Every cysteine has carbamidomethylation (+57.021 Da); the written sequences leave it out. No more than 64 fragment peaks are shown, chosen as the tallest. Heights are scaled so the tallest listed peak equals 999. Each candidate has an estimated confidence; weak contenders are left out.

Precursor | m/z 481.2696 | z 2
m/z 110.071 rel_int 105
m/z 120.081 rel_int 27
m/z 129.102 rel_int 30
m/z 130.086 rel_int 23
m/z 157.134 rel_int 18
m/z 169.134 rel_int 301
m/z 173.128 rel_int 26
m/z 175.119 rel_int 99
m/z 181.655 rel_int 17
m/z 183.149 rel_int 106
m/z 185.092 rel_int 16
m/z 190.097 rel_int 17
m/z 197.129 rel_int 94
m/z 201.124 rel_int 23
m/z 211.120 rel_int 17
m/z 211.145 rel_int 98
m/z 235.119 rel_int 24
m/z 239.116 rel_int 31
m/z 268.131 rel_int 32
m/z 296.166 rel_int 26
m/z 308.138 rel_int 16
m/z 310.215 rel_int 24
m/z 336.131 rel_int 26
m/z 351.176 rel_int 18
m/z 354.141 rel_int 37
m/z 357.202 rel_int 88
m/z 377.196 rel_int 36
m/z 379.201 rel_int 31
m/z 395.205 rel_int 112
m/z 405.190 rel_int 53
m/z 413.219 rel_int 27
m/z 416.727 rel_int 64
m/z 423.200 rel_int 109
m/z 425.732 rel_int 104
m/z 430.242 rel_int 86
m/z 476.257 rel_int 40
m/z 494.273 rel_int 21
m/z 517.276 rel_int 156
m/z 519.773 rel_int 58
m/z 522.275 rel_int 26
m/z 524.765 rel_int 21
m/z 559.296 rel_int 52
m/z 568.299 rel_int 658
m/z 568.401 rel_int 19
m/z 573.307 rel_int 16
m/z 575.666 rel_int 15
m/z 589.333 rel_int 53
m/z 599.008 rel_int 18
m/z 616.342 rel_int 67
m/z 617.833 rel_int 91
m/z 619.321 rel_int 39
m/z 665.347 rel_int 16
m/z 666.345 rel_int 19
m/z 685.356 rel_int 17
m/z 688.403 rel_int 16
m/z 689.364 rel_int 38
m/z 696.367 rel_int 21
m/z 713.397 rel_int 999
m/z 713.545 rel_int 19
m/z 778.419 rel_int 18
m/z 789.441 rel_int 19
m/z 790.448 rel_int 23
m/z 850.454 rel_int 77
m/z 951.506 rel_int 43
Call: ATTVSDIVR, 85%
Formula: C40H72N12O15
Error: +0.7 ppm
Matched intensity: 4%
Cleavages seen: 4 of 8
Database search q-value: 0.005
Observed mass: 960.525 Da
Residues the ladder does not order: A1-T2, S5-V8
Fragment assignments:
m/z 110.071 rel_int 105 label ?
m/z 120.081 rel_int 27 label ?
m/z 129.102 rel_int 30 label ?
m/z 130.086 rel_int 23 label ?
m/z 157.134 rel_int 18 label ?
m/z 169.134 rel_int 301 label ?
m/z 173.128 rel_int 26 label ?
m/z 175.119 rel_int 99 label y1
m/z 181.655 rel_int 17 label ?
m/z 183.149 rel_int 106 label ?
m/z 185.092 rel_int 16 label ?
m/z 190.097 rel_int 17 label ?
m/z 197.129 rel_int 94 label ?
m/z 201.124 rel_int 23 label ?
m/z 211.120 rel_int 17 label ?
m/z 211.145 rel_int 98 label ?
m/z 235.119 rel_int 24 label ?
m/z 239.116 rel_int 31 label ?
m/z 268.131 rel_int 32 label ?
m/z 296.166 rel_int 26 label ?
m/z 308.138 rel_int 16 label ?
m/z 310.215 rel_int 24 label ?
m/z 336.131 rel_int 26 label ?
m/z 351.176 rel_int 18 label ?
m/z 354.141 rel_int 37 label ?
m/z 357.202 rel_int 88 label ?
m/z 377.196 rel_int 36 label ?
m/z 379.201 rel_int 31 label ?
m/z 395.205 rel_int 112 label ?
m/z 405.190 rel_int 53 label ?
m/z 413.219 rel_int 27 label ?
m/z 416.727 rel_int 64 label ?
m/z 423.200 rel_int 109 label ?
m/z 425.732 rel_int 104 label ?
m/z 430.242 rel_int 86 label ?
m/z 476.257 rel_int 40 label ?
m/z 494.273 rel_int 21 label ?
m/z 517.276 rel_int 156 label ?
m/z 519.773 rel_int 58 label ?
m/z 522.275 rel_int 26 label ?
m/z 524.765 rel_int 21 label ?
m/z 559.296 rel_int 52 label ?
m/z 568.299 rel_int 658 label ?
m/z 568.401 rel_int 19 label ?
m/z 573.307 rel_int 16 label ?
m/z 575.666 rel_int 15 label ?
m/z 589.333 rel_int 53 label y5
m/z 599.008 rel_int 18 label ?
m/z 616.342 rel_int 67 label ?
m/z 617.833 rel_int 91 label ?
m/z 619.321 rel_int 39 label ?
m/z 665.347 rel_int 16 label ?
m/z 666.345 rel_int 19 label ?
m/z 685.356 rel_int 17 label ?
m/z 688.403 rel_int 16 label y6
m/z 689.364 rel_int 38 label ?
m/z 696.367 rel_int 21 label ?
m/z 713.397 rel_int 999 label ?
m/z 713.545 rel_int 19 label ?
m/z 778.419 rel_int 18 label ?
m/z 789.441 rel_int 19 label y7
m/z 790.448 rel_int 23 label ?
m/z 850.454 rel_int 77 label ?
m/z 951.506 rel_int 43 label ?
Likely co-fragmented peptide: LPVPSTHPVSPGTR, charge 3, m/z 482.27; its peaks: b2 211.145, b3 310.215, y4 430.242, y5 517.276, y6 616.342, y7 713.397, y8 850.454, y9 951.506

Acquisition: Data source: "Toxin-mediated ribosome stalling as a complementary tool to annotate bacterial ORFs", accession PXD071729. This one is from Mycobacterium tuberculosis H37Rv. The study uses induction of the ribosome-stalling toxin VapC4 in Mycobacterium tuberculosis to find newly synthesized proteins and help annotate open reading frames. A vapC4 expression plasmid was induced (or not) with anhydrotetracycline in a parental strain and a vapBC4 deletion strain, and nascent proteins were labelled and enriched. The proteins had been digested by trypsin. Acquisition was done on Orbitrap Eclipse.